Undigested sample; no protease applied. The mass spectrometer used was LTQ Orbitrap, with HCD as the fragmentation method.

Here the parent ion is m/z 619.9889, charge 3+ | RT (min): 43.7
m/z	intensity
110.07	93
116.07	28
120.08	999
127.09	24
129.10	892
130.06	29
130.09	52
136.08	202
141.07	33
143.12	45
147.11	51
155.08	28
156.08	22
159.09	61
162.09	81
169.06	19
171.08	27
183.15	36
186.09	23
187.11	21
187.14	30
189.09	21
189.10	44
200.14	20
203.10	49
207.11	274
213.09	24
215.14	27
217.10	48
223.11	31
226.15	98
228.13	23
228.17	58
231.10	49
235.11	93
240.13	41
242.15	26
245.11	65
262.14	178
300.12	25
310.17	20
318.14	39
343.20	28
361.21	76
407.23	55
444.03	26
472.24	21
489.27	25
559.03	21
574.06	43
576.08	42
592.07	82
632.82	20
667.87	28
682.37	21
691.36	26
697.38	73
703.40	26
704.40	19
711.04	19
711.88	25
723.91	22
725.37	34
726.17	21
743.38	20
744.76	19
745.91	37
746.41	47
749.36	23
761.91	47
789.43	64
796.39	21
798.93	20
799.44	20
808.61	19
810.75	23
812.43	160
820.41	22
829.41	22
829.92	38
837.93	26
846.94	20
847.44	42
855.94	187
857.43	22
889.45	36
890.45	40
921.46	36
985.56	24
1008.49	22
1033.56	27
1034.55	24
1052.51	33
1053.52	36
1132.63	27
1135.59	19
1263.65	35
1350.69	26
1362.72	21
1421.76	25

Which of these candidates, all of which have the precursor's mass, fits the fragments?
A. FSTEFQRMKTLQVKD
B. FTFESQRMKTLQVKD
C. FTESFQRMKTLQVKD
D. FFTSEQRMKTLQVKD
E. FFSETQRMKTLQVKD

Answer: A, FSTEFQRMKTLQVKD.

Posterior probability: 0.99
Ions assigned: 120.08 imm(F), 207.11 a2+, 217.10 b2-H2O+, 235.11 b2+, 245.11 y2-NH3+, 262.14 y2+, 318.14 b3-H2O+, 343.20 y3-H2O+, 361.21 y3+, 472.24 y4-NH3+, 489.27 y4+, 697.38 y11++, 703.40 y6+, 761.91 y12++, 812.43 y13++, 846.94 y14-H2O++, 847.44 y14-NH3++, 855.94 y14++